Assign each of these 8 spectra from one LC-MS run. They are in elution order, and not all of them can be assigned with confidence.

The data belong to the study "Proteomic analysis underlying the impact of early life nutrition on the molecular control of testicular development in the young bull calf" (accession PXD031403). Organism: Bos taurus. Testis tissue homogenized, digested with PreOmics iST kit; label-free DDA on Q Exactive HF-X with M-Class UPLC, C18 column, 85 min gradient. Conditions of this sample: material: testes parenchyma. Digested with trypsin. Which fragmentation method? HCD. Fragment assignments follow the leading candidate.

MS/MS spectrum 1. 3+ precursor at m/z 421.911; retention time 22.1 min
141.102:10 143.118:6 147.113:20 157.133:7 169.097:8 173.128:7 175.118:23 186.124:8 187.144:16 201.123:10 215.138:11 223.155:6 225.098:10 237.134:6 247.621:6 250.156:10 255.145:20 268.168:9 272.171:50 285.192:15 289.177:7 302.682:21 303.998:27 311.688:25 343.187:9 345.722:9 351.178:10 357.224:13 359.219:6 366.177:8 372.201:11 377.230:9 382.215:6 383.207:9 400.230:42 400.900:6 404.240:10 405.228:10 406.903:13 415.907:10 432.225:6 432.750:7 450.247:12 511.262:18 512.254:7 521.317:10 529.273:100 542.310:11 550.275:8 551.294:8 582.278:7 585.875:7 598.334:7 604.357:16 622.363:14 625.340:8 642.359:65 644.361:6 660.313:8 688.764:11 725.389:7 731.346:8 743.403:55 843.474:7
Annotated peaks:
175.12 → y1 +R
272.17 → y2 +P
400.23 → y3 +Q
529.27 → y4 +E
642.36 → y5 +L
743.40 → y6 +T
372.20 → y6^2
285.19 → b2 +VK(+57.02)
521.32 → b4 +HV
622.36 → b5 +T
311.69 → b5^2
432.75 → b7^2 +LE
255.15 → y2-17
383.21 → y3-17
511.26 → y4-18
725.39 → y6-18
268.17 → b2-17
404.24 → b3-18
405.23 → b3-17
604.36 → b5-18
302.68 → b5-18^2
359.22 → b6-18^2
415.91 → parent-18^3
173.13 → internal-VT-28
187.14 → internal-TL-28
201.12 → internal-VT
215.14 → internal-TL
237.13 → internal-HV
Putative peptide: VK(+57.02)HVTLEQPR, 0.70
Neutral mass: 1262.711 Da

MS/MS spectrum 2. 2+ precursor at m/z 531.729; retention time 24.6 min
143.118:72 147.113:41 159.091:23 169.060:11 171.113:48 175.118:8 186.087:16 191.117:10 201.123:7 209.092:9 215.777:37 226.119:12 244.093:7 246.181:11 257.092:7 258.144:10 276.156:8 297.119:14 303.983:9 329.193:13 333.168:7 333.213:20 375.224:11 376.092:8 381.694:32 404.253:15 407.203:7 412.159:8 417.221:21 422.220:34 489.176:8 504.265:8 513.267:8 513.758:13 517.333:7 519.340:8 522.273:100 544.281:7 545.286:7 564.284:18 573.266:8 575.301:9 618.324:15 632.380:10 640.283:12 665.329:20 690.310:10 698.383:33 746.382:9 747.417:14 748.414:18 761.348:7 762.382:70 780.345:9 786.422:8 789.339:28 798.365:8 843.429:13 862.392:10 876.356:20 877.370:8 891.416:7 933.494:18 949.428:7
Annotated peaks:
329.19 → y3 +GRP
573.27 → y5 +ED
789.34 → y7 +SE
876.36 → y8 +S
159.09 → W immonium
Putative peptide: WSSEEDGRP, 0.70
Neutral mass: 1061.443 Da

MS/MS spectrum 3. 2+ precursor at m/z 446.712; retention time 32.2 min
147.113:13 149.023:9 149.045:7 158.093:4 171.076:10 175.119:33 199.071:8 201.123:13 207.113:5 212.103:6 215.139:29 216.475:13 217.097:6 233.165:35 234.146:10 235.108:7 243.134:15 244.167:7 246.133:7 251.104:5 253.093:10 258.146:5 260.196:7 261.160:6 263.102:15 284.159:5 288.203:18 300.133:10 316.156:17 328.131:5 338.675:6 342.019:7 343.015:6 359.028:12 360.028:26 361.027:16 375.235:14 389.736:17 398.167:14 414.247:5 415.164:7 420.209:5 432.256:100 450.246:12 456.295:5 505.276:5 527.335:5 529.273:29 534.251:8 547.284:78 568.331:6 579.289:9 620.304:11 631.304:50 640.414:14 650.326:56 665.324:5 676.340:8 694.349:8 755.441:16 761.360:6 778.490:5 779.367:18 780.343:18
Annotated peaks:
175.12 → y1 +R
288.20 → y2 +I
375.24 → y3 +S
432.26 → y4 +G
547.28 → y5 +D
694.35 → y6 +F
199.07 → b2 +E(-18.01)S
158.09 → y1-17
414.25 → y4-18
529.27 → y5-18
676.34 → y6-18
338.68 → y6-18^2
328.13 → b3-18
171.08 → a2
258.15 → internal-GSI
Putative peptide: E(-18.01)SFDGSIR, 0.45; or ES(-18.01)FDGSIR, 0.35
Localization is not certain.
Neutral mass: 891.409 Da

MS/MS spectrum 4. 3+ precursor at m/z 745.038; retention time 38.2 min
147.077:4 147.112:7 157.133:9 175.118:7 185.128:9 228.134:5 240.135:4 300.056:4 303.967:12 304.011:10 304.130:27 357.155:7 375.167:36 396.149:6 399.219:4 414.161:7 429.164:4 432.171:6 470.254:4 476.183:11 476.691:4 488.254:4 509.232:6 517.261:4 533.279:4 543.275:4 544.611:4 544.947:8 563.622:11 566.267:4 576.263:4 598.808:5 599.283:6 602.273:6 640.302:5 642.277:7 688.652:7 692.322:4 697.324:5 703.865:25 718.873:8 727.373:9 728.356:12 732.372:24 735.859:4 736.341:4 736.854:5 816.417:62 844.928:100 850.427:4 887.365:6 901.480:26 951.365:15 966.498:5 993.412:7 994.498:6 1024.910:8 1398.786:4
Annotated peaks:
175.12 → y1 +R
598.81 → y12^2
703.87 → y14^2 +PP(+15.99)
732.37 → y15^2 +G
816.42 → y17^2 +PA
844.93 → y18^2 +G
901.48 → y19^2 +I
994.50 → y21^2 +GE
432.17 → b5
602.27 → b7 +IG
414.16 → b5-18
Putative peptide: GSTGEIGPAGPP(+15.99)GPP(+15.99)GLRGNP(+15.99)GSR, 0.30
Neutral mass: 2232.092 Da

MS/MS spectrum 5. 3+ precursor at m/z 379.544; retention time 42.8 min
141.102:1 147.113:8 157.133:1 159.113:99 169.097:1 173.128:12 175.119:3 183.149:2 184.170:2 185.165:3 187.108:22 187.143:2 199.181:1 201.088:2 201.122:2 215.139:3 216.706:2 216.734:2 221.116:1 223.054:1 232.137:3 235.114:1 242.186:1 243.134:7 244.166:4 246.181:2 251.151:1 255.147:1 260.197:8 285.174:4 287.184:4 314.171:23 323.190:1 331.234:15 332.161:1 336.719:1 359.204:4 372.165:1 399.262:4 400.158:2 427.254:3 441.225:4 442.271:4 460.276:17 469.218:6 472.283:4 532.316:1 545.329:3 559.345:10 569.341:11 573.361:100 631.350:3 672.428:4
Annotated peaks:
175.12 → y1 +R
359.20 → y3 +SP
472.28 → y4 +L
569.34 → y5 +P
285.17 → y5^2
169.10 → b2 +PA
332.16 → b3 +Y
469.22 → b4 +H
235.11 → b4^2
255.15 → y2-17
141.10 → a2
441.23 → a4
Putative peptide: PAYHVPLSPR, 0.85
Monoisotopic mass: 1135.6138 Da; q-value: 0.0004; Neutral mass: 1135.610 Da; Order not fixed by the main ion series: P1-A2, S8-P9

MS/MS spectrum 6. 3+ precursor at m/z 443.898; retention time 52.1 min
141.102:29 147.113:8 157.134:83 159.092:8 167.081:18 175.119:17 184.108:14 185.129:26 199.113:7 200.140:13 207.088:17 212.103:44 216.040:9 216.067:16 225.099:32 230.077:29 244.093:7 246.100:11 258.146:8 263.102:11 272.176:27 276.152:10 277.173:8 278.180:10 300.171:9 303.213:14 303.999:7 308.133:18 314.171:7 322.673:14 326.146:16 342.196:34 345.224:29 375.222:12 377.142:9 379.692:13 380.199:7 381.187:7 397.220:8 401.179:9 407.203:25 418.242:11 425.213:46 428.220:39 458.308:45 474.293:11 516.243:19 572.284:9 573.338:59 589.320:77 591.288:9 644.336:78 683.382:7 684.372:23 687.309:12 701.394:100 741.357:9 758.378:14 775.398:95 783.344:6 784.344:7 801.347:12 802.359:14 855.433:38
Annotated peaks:
175.12 → y1 +R
345.22 → y3 +GL
701.39 → y6 +RAE
683.38 → y6-18
684.37 → y6-17
342.20 → y6-18^2
Putative peptide: LDQ(+0.98)AEARAEGLR, 0.30; or LDQAEARAEGLR as its M+1 isotope, 0.05; or GSIC(+57.02)LHDKDRK as its M+1 isotope, 0.05
Neutral mass: 1328.672 Da

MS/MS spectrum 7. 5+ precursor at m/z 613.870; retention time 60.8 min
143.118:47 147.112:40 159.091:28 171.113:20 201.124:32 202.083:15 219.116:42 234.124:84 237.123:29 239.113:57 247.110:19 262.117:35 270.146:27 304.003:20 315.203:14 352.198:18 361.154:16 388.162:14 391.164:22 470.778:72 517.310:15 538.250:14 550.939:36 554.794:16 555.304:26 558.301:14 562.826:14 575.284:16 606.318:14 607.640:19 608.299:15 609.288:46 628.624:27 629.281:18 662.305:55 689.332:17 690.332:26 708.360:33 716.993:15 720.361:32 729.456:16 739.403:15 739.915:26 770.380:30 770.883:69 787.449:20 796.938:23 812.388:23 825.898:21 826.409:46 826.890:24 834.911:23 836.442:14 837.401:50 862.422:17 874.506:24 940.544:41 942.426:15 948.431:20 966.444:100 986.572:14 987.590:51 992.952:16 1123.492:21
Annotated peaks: no ion series assigned
Putative peptide: none found
Neutral mass: 3064.314 Da

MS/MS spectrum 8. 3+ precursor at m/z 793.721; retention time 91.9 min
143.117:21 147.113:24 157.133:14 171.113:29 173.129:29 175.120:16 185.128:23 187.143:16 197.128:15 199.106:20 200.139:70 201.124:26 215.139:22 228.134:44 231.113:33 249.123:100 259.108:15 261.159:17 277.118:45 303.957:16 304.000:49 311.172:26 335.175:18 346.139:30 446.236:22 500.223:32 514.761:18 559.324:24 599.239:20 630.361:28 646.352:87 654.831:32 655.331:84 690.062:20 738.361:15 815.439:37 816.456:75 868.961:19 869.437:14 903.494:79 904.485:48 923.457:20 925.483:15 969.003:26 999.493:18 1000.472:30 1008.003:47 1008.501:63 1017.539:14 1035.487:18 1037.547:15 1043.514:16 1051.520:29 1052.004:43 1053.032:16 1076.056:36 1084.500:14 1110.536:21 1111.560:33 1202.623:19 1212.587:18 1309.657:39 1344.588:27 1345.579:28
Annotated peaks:
147.11 → y1 +K
446.24 → y4 +NNA
559.32 → y5 +L
646.35 → y6 +S
816.46 → y8 +GL
903.49 → y9 +S
1008.00 → y19^2
1051.52 → y20^2 +S
277.12 → b2 +EF
200.14 → y2-18
201.12 → y2-17
999.49 → y19-17^2
259.11 → b2-18
346.14 → b3-18
249.12 → a2
599.24 → internal-PGC(+57.02)FH
1008.50 → y19^2 13C
Putative peptide: EFSPGC(+57.02)FHTLGELSGLSLNNAK as its M+1 isotope, 0.90
Monoisotopic mass: 2377.1372 Da; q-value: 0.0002; Neutral mass: 2378.141 Da (M+1 peak); Order not fixed by the main ion series: E1-F2, P4-L13, G15-L16, N19-A21